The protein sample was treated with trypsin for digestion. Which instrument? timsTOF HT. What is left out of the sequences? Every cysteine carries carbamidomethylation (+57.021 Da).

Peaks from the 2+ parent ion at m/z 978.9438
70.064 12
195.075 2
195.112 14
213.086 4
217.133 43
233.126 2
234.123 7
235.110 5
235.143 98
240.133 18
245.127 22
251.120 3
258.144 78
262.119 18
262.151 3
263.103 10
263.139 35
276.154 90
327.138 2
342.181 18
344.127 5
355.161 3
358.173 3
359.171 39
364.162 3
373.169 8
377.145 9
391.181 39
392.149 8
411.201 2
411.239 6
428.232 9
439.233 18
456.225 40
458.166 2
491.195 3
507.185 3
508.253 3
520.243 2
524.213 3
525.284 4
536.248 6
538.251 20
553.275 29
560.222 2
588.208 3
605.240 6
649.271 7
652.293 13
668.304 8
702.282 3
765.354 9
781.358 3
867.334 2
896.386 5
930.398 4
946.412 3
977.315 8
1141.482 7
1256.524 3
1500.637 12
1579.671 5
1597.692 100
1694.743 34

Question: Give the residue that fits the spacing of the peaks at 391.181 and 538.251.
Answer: The residue matching the gap of 147.070 is phenylalanine (F), residue mass 147.068.

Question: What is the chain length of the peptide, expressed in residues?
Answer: It contains 16 residues.

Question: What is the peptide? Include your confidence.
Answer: YVPPPFNPDMFNFDEK [confident]

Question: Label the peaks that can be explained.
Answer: {"70.06": "immonium P", "195.11": "internal-PP", "213.09": "internal-PD", "234.12": "internal-FN-CO", "235.14": "a2", "245.13": "b2-H2O", "258.14": "y2-H2O", "262.12": "internal-FN", "263.10": "internal-FD", "263.14": "b2", "276.15": "y2", "342.18": "b3-H2O", "344.13": "internal-PDM", "359.17": "internal-PFN", "373.17": "y3-H2O", "377.15": "internal-NFD", "391.18": "y3", "439.23": "b4-H2O", "456.23": "internal-PPFN", "458.17": "internal-NPDM", "491.20": "internal-PDMF", "520.24": "y4-H2O", "524.21": "internal-FNFD", "538.25": "y4", "553.28": "internal-PPPFN", "605.24": "internal-PDMFN", "652.29": "y5", "668.30": "internal-PPFNPD", "781.36": "y6-H2O", "930.40": "y7", "1256.52": "y10", "1500.64": "y12", "1579.67": "y13-H2O", "1597.69": "y13", "1694.74": "y14"}

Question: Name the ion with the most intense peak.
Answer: The peak at m/z 1597.692 is assigned to y13, which represents the last 13 residues (PPFNPDMFNFDEK), charge 1+.

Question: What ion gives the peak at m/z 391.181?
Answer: m/z 391.181 is due to y3, that is, the last 3 residues (DEK), charge 1+.

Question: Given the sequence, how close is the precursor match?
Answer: Calculated m/z: 978.9455; error: -1.7 ppm.